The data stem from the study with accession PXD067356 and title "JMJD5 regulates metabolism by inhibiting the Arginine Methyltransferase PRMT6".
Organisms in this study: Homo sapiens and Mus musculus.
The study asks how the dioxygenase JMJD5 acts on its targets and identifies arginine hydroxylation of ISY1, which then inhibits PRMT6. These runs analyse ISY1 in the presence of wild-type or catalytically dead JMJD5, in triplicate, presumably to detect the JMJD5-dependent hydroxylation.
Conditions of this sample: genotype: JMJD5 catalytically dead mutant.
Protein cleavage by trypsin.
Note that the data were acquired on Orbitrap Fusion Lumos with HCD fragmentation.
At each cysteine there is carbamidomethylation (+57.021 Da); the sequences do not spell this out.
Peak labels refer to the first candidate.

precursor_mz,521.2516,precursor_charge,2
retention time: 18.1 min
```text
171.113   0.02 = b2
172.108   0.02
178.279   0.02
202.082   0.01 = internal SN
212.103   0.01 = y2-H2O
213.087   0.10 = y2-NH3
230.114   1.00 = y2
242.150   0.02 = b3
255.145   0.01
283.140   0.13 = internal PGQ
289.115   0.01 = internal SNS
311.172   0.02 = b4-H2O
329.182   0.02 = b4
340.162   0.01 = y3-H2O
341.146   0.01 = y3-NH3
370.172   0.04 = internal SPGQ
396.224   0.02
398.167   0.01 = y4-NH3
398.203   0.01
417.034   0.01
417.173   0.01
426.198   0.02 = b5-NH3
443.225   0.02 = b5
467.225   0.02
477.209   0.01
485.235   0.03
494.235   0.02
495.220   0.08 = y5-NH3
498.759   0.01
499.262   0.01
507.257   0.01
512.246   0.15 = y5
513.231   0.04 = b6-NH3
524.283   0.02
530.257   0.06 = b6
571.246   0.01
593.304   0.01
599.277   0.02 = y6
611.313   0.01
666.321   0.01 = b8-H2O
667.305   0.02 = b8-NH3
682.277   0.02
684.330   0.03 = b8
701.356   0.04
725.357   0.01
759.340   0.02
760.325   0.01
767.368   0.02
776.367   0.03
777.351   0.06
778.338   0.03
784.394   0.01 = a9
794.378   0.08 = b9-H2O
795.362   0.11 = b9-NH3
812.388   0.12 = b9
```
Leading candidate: LGASNSPGQPN (confidence 99%)
Mods: none
Elemental formula: C42H68N14O17
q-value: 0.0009
Order taken from the database: L1-G2, P7-G8, P10-N11